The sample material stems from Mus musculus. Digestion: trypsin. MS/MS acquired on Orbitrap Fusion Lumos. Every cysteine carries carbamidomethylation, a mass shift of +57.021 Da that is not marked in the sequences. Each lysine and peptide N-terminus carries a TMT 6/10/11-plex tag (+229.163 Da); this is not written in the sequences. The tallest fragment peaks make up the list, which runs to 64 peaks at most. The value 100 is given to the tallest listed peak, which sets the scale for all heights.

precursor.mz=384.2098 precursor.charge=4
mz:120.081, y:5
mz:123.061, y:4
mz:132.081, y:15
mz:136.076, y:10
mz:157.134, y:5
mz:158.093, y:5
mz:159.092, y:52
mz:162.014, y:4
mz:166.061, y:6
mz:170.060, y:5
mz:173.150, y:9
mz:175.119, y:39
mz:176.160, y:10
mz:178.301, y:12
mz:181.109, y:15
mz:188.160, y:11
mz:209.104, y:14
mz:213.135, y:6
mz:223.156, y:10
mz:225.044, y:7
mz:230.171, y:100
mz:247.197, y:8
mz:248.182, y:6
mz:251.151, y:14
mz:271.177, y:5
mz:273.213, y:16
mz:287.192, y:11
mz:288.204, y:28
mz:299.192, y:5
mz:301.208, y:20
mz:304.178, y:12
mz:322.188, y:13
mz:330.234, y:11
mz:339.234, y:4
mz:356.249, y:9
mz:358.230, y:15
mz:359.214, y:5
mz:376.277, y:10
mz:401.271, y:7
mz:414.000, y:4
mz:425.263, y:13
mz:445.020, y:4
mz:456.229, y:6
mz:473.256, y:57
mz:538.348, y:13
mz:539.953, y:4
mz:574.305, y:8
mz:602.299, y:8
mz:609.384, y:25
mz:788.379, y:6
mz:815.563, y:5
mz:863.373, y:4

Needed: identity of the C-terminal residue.
Arginine, R.

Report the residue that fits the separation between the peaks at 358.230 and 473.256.
The interval measures 115.026 and matches aspartate (D), residue mass 115.027.

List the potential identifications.
- QDEWHALHLR	99%

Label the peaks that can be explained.
158.093 → y1-NH3
159.092 → immonium W
175.119 → y1
181.109 → internal-HA-CO
209.104 → internal-HA
213.135 → y3++
223.156 → internal-LH-CO
230.171 → whole tag
251.151 → internal-LH
271.177 → y2-NH3
288.204 → y2
322.188 → internal-HAL
330.234 → a1
358.230 → b1
425.263 → y3
456.229 → b2-NH3
473.256 → b2
538.348 → y4
574.305 → a3
602.299 → b3
609.384 → y5
788.379 → b4

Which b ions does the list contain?
b1, b2, b3 and b4.

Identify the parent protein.
Transmembrane protein 178B (Tmem178b, A0A5F8MQ13), residues 159 to 168.